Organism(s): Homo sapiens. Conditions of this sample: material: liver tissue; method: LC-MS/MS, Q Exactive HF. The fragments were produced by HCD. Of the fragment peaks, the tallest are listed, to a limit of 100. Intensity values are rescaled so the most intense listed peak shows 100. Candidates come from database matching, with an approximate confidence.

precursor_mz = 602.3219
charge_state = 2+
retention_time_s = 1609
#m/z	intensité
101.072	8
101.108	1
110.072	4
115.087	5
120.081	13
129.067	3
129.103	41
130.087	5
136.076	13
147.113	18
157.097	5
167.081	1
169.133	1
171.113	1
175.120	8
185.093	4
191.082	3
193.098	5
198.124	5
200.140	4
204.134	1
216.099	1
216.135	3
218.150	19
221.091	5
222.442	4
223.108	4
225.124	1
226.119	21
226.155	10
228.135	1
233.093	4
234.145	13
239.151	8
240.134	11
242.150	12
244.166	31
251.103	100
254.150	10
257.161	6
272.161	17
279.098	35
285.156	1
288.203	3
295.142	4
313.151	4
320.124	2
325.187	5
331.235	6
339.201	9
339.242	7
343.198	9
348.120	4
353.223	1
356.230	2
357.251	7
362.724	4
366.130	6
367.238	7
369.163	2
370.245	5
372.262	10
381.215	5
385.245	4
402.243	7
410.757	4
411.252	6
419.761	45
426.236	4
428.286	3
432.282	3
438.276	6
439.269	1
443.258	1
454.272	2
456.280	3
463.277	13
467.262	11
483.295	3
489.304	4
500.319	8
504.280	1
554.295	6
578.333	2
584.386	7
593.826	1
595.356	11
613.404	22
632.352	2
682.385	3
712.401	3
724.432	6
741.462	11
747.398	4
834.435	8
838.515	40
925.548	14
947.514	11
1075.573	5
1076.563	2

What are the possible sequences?
* DYSPQLQKPK: secure

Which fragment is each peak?
Imm-Q = 101.072; Imm-K = 101.108; y1-H2O = 129.103; y1-NH3 = 130.087; Imm-Y = 136.076; y1 = 147.113; int SP-CO = 157.097; int SP-H2O = 167.081; int SP = 185.093; int PQ-CO = 198.124; int PQ = 226.119; y2-H2O = 226.155; int QL = 242.150; y2 = 244.166; a2 = 251.103; int QK = 257.161; b2 = 279.098; int SPQ-H2O = 295.142; int SPQ = 313.151; int PQL = 339.201; b3-H2O = 348.120; y6-NH3²⁺ = 362.724; b3 = 366.130; int LQK = 370.245; y3 = 372.262; y7-NH3²⁺ = 411.252; y7²⁺ = 419.761; int SPQL = 426.236; y8-H2O²⁺ = 454.272; y8²⁺ = 463.277; int PQLQ = 467.262; y4-NH3 = 483.295; y4 = 500.319; int PQLQK = 595.356; y5 = 613.404; y6-NH3 = 724.432; y6 = 741.462; y7 = 838.515; y8 = 925.548